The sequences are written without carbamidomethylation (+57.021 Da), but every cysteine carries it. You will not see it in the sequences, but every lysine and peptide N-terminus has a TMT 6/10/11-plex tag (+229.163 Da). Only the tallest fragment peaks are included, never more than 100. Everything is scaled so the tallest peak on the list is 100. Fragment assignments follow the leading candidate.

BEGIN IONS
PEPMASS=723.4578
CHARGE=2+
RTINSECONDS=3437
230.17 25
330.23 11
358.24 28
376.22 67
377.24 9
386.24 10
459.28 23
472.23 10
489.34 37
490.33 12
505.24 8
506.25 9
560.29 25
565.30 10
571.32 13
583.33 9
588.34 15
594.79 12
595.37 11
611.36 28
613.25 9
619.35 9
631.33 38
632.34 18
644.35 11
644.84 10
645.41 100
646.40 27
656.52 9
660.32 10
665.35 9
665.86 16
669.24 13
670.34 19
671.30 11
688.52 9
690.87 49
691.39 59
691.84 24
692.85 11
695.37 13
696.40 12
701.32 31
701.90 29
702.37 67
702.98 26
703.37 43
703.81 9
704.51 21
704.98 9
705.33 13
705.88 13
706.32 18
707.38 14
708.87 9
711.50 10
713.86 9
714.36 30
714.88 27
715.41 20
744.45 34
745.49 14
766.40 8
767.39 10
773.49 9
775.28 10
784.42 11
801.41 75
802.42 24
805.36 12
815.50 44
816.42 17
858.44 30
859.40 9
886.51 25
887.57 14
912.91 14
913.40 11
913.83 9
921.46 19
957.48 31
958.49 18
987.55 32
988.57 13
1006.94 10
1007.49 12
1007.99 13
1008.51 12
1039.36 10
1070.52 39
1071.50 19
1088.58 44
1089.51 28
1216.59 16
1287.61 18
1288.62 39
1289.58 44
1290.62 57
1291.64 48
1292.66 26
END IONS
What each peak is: 376.22 y1; 489.34 y2; 588.34 y3; 645.41 y4; 744.45 y5; 815.50 y6; 886.51 y7; 987.55 y8; 1088.58 y9; 459.28 b2; 560.29 b3; 631.33 b4; 702.37 b5; 801.41 b6; 858.44 b7; 957.48 b8; 1070.52 b9; 571.32 y3-NH3; 613.25 b4-H2O; 784.42 b6-NH3; 330.23 a1; 358.24 b1 or y1-H2O; 714.36 p-H2O²⁺; 377.24 y1 iso1; 490.33 y2 iso1; 632.34 b4 iso1; 646.40 y4 iso1; 745.49 y5 iso1; 802.42 b6 iso1; 816.42 y6 iso1; 859.40 b7 iso1; 887.57 y7 iso1; 958.49 b8 iso1; 988.57 y8 iso1; 1071.50 b9 iso1; 1089.51 y9 iso1
Call: QTTAAVGVLK
Estimated confidence: near certain
Runners-up: none found
Modifications: only the fixed ones
Elemental formula: C59[13C]8H118N14[15N]2O18
Calculated mass: 1444.9019 Da
Precursor error: -0.6 ppm
Backbone bonds with an ion: 9 of 9
Precursor neutral mass: 1444.901 Da
Stretches of unproven order: none

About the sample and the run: The study covers Homo sapiens and Bos taurus. Experimental condition: strain: HEK293T; material: cells. The sample was digested using trypsin. The peptide ions were fragmented by CID; the mass spectrometer was Orbitrap Fusion Lumos. Low-resolution MS/MS; allow 0.5 m/z on fragment masses.